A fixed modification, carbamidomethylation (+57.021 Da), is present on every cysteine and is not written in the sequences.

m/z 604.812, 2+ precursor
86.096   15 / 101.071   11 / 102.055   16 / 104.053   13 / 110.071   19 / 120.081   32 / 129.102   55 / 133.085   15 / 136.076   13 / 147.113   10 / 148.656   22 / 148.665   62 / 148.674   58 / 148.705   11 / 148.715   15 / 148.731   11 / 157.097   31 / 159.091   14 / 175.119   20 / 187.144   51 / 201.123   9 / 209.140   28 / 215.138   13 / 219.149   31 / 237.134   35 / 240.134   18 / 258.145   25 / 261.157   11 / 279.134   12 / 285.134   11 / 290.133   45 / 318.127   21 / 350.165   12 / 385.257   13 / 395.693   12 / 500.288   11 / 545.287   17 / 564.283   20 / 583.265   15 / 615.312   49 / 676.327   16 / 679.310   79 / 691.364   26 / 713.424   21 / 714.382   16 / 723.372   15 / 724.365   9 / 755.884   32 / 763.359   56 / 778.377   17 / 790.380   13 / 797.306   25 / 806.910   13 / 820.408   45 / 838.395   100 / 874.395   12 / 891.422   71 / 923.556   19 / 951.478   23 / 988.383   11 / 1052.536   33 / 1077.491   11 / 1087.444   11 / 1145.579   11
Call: GVTIDFDTVNK
Match probability: 99%
Calculated mass: 1207.6085 Da
Intensity explained: 26%
From protein: Glycine--tRNA ligase (GARS1, P41250)
Residues: 669-679
Observed mass: 1207.609 Da
Termini: one end was not made by the enzyme
Residues the ladder does not order: G1-V2, F6-V9
Matched peaks:
* 147.113 = y(1)
* 261.157 = y(2)
* 723.372 = y(6)
* 838.395 = y(7)
* 951.478 = y(8)
* 1052.536 = y(9)
* 157.097 = b(2)
* 258.145 = b(3)
* 240.134 = b(3)-H2O
* 615.312 = b(6)-H2O
* 129.102 = a(2)
* 86.096 = imm L/I
* 120.081 = imm F

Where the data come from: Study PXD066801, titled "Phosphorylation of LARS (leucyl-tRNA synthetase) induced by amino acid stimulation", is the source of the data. Species: Homo sapiens. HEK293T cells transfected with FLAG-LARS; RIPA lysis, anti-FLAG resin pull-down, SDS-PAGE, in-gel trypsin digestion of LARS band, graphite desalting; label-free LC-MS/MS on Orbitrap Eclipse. Sample conditions: strain: HEK293T; material: cells; genotype: overexpression of FLAG-tagged LARS; extract: anti-FLAG affinity purification, in-gel digest of LARS band. Digestion enzyme: trypsin. Which instrument? Orbitrap Eclipse.